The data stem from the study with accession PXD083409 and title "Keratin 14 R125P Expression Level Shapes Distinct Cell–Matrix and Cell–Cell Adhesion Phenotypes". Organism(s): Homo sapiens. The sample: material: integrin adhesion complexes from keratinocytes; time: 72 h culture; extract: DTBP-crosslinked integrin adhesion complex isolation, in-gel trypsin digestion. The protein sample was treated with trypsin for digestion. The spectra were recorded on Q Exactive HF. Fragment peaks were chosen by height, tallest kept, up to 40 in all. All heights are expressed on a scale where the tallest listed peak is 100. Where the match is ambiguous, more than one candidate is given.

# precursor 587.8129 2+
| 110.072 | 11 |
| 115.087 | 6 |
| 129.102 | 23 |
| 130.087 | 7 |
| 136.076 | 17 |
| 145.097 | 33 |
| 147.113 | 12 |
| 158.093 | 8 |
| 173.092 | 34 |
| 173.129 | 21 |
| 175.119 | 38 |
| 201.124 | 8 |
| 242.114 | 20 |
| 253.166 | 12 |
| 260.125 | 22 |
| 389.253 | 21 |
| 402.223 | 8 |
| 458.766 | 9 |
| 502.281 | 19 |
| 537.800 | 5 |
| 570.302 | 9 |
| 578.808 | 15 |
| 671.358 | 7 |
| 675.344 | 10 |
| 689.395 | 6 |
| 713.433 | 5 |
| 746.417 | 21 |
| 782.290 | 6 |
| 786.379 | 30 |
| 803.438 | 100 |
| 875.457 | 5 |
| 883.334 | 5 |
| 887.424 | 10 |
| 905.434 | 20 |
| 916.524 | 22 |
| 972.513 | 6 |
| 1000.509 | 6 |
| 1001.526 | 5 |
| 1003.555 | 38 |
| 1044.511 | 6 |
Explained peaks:
y(1)	175.119
b(7)	786.379
y(3)	389.253
y(8)	905.434
parent-18^2	578.808
b(2)-17	253.166
b(8)	887.424
y(1)-17	158.093
a(9)	972.513
y(9)-17	1044.511
b(9)	1000.509
Candidate: IRSNAEDTLR (0.99)
Mods: none
Formula: C47H83N17O18
Theoretical neutral mass: 1173.6102 Da
Precursor mass error: +0.9 ppm
Share of listed intensity explained: 26%
Cleavages seen: 4 of 9
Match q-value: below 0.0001
Observed mass: 1173.611 Da
Order taken from the database: I1-R2, S3-D7